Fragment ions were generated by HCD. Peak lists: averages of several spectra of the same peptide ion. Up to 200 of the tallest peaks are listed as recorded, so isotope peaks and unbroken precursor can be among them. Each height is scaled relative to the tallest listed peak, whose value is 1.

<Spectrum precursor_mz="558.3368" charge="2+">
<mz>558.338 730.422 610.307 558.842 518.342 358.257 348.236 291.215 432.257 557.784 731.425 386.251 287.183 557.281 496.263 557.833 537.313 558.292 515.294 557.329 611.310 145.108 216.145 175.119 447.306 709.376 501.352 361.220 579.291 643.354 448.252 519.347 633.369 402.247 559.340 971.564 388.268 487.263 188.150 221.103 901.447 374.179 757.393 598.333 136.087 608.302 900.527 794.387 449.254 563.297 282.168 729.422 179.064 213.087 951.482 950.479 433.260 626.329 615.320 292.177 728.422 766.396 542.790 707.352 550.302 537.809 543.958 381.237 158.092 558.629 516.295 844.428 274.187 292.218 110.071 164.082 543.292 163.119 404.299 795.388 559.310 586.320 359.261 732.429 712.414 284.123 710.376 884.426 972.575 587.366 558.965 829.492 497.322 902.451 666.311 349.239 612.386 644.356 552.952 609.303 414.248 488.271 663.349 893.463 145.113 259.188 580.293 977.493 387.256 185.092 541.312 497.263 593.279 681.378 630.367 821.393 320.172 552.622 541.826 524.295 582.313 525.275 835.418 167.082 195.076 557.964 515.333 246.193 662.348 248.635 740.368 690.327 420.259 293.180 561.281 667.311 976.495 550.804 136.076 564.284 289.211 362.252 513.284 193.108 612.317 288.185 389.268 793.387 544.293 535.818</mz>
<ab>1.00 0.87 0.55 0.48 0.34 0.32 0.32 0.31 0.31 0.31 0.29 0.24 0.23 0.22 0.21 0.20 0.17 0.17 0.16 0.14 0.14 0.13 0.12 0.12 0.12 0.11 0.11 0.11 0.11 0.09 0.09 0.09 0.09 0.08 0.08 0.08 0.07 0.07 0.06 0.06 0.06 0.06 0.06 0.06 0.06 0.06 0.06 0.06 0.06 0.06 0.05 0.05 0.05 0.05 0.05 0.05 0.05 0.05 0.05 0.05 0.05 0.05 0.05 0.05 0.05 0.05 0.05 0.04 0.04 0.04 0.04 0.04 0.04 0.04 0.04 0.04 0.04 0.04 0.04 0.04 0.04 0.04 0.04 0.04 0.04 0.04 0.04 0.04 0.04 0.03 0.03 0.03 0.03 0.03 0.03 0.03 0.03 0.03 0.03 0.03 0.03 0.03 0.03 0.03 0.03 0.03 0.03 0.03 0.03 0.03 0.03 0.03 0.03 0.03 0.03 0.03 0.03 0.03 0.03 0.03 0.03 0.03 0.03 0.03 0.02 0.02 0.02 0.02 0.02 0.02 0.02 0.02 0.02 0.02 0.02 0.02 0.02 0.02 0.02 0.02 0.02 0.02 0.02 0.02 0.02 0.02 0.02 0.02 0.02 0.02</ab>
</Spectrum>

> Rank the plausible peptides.
[iTRAQ4plex]-AAVPDAVGK[iTRAQ4plex] (prob. 0.99)

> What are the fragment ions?
145.108: cleaved tag
188.150: a1
216.145: b1
259.188: a2
274.187: y1-NH3
284.123: internal PDA
287.183: b2
288.185: b2 isotope
291.215: y1
292.218: y1 isotope
348.236: y2
349.239: y2 isotope
358.257: a3
359.261: a3 isotope
386.251: b3
387.256: b3 isotope
447.306: y3
518.342: y4
519.347: y4 isotope
558.338: parent²⁺
558.842: parent²⁺ isotope
559.340: parent²⁺ 2nd isotope
598.333: b5
633.369: y5
712.414: y6-H2O
730.422: y6
731.425: y6 isotope
732.429: y6 2nd isotope
829.492: y7
900.527: y8